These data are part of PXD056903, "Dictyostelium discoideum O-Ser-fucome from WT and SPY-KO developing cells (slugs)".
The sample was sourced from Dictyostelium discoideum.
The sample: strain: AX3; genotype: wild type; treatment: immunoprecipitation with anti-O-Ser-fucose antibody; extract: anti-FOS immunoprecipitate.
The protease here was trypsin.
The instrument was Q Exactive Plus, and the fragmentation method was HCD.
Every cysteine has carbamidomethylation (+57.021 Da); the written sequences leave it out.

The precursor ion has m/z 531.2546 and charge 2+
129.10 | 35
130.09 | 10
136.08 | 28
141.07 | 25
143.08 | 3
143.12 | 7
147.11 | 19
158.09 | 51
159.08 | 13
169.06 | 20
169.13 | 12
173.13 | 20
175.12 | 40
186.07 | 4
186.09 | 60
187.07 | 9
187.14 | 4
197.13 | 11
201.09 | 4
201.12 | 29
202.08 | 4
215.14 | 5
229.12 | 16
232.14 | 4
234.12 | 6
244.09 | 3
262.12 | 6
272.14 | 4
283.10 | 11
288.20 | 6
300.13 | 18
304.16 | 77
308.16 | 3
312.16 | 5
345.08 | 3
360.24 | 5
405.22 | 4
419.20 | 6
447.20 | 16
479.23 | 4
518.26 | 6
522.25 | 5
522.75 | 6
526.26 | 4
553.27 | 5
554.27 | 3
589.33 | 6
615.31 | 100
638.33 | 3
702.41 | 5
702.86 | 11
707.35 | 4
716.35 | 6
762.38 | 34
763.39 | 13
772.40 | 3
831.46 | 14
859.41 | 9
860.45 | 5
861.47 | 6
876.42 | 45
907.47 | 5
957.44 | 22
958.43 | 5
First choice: NANFPVDER (99%)
Chemical formula: C45H68N14O16
Precursor mass error: +0.8 ppm
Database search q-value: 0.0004
From protein: Uridine phosphorylase (udpB, Q54UM3)
Protein positions: 12-20
Protein's organism: Dictyostelium discoideum
Precursor neutral mass: 1060.495 Da
Residues the ladder does not order: N1-A2
Ions assigned: a2 at 158.09, b2-NH3 at 169.06, internal PV-CO at 169.13, y1 at 175.12, b2 at 186.09, internal PV at 197.13, internal NF-CO at 234.12, internal NF at 262.12, a3 at 272.14, b3-NH3 at 283.10, b3 at 300.13, y2 at 304.16, y5++ at 308.16, internal PVD at 312.16, y3 at 419.20, b4 at 447.20, y4 at 518.26, precursor-H2O++ at 522.25, precursor-NH3++ at 522.75, y5 at 615.31, y6 at 762.38, y7-NH3 at 859.41, y7 at 876.42